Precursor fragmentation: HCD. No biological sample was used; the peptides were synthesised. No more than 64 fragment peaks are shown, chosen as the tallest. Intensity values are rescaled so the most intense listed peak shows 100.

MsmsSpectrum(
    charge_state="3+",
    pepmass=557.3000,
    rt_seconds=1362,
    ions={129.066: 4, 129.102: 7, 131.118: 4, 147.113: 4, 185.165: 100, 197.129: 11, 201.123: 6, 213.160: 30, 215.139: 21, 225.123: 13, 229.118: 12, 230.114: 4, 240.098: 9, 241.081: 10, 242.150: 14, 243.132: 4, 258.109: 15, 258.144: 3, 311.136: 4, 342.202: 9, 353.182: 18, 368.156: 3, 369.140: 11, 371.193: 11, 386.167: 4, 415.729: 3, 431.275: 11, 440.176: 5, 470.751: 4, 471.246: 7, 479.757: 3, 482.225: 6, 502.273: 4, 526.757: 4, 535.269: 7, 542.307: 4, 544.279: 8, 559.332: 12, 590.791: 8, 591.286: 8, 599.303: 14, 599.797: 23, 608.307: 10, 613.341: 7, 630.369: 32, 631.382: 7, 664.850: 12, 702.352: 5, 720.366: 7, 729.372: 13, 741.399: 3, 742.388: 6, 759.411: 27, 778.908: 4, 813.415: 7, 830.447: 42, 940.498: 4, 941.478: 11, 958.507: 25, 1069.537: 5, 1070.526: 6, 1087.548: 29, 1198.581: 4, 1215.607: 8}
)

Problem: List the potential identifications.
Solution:
  LVELQEQAEAQRQK (confident, 99%)

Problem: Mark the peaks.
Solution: 129.102: y1-H2O, 147.113: y1, 185.165: a2, 201.123: int(VE-CO), 213.160: b2, 229.118: int(VE), 230.114: int(QE-CO), 240.098: int(QE-H2O), 242.150: int(LQ), 258.109: int(QE), 258.144: y2-NH3, 342.202: b3, 353.182: int(ELQ-H2O), 368.156: int(QEQ-H2O), 371.193: int(ELQ), 386.167: int(QEQ), 415.729: y7^2+, 431.275: y3, 470.751: y8-H2O^2+, 471.246: y8-NH3^2+, 479.757: y8^2+, 535.269: y9-H2O^2+, 542.307: y4-NH3, 544.279: y9^2+, 559.332: y4, 599.303: y10-H2O^2+, 599.797: y10-NH3^2+, 608.307: y10^2+, 613.341: y5-NH3, 630.369: y5, 664.850: y11^2+, 720.366: y12-H2O^2+, 729.372: y12^2+, 741.399: y6-H2O, 742.388: y6-NH3, 759.411: y6, 778.908: y13^2+, 813.415: y7-NH3, 830.447: y7, 940.498: y8-H2O, 941.478: y8-NH3, 958.507: y8, 1069.537: y9-H2O, 1070.526: y9-NH3, 1087.548: y9, 1198.581: y10-NH3, 1215.607: y10

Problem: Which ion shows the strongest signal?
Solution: The signal at m/z 185.165 corresponds to a2, namely the first 2 residues (LV), charge 1+, minus CO.

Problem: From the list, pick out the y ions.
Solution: y1, y3, y4, y5, y6, y7, y8, y9, y10, y11, y12 and y13.

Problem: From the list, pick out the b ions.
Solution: b2 and b3.

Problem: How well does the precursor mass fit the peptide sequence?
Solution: With a calculated m/z of 557.3004, the error comes to -0.8 ppm.